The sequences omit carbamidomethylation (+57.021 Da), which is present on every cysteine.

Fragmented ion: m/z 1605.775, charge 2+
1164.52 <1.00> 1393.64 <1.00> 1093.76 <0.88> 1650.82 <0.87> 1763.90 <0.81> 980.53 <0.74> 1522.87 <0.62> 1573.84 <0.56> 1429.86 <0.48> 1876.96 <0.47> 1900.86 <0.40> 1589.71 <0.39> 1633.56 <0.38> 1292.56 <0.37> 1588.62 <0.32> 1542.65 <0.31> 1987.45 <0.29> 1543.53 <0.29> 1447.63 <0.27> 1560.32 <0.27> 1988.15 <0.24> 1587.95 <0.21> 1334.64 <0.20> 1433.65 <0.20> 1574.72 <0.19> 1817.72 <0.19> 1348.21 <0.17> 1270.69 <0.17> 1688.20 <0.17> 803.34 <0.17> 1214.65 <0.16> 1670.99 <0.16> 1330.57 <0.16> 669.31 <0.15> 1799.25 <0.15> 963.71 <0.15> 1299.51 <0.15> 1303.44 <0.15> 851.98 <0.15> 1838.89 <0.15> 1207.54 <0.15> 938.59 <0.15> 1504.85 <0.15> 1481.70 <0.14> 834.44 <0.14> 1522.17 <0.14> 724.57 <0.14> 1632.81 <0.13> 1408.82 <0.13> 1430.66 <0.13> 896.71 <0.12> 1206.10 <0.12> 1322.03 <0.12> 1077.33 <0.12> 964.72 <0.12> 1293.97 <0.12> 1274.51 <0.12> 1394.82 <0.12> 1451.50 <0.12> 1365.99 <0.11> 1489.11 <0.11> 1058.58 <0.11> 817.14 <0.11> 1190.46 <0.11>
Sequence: SEEM[Oxidation]QTVQQEQLLQETQALQQSFLSE[Methyl]K 80%
Observed mass: 3209.535 Da
Interpreted peaks: 724.57 y6, 980.53 y8, 1093.76 y9, 1164.52 y10, 1292.56 y11, 1393.64 y12, 1522.87 y13, 1650.82 y14, 1763.90 y15, 1876.96 y16, 1077.33 b9, 1334.64 b11, 1447.63 b12, 1817.72 b15, 834.44 y7-H2O, 1504.85 y13-H2O, 1632.81 y14-H2O, 803.34 b7-H2O, 1542.65 b13-H2O, 1900.86 b16-H2O, 1394.82 y12+i, 1543.53 b13-H2O+i

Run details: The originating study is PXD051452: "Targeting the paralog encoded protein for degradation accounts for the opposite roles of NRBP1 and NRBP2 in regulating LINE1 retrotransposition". Origin (species): Homo sapiens. The sample: strain: MCF-7; material: cells; extract: immunoprecipitate, in-gel trypsin digest. Proteins were cut into peptides with trypsin. MS2 resolution: low (0.5 m/z tolerance).